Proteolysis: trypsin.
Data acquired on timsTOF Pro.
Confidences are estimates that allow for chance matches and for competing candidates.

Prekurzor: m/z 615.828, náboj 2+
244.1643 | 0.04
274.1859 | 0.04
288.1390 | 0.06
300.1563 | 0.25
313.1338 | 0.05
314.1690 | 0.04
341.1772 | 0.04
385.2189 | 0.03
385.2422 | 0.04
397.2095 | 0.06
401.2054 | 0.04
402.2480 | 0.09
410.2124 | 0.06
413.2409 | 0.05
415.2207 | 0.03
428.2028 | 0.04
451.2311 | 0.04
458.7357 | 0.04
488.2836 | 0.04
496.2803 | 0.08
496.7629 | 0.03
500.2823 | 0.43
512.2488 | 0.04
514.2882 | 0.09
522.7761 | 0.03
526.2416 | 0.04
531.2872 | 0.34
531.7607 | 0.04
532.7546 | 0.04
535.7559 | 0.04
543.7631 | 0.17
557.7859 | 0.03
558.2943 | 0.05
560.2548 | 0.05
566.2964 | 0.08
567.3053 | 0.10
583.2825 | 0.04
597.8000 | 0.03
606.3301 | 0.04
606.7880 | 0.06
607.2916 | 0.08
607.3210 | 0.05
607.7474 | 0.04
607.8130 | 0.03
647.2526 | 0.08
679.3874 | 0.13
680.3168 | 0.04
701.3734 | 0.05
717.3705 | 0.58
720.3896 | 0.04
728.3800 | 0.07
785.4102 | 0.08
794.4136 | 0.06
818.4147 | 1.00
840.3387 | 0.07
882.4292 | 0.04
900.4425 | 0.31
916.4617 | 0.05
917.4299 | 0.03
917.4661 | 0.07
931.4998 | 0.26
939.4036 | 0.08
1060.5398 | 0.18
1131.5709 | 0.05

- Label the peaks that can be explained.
  - 818.4147: y6
- 717.3705: y5
- 531.2872: y4
- 931.4998: y7
- 300.1563: b3
- 1060.5398: y8
- 514.2882: b5
- 402.2480: y3
- 496.2803: b5-18
- 566.2964: y9^2+
- 1131.5709: y9
- 413.2409: b4
- 607.3210: prec-17^2+
- 314.1690: int(AEI)
- 274.1859: y2
- 401.2054: y6-17^2+
- 385.2422: a4
- 385.2189: y3-17
- 557.7859: y9-17^2+
- 415.2207: int(AEIT)

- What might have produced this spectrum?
  VAEITWEQVR
Posterior probability: 0.99

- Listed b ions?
  b3, b4 and b5.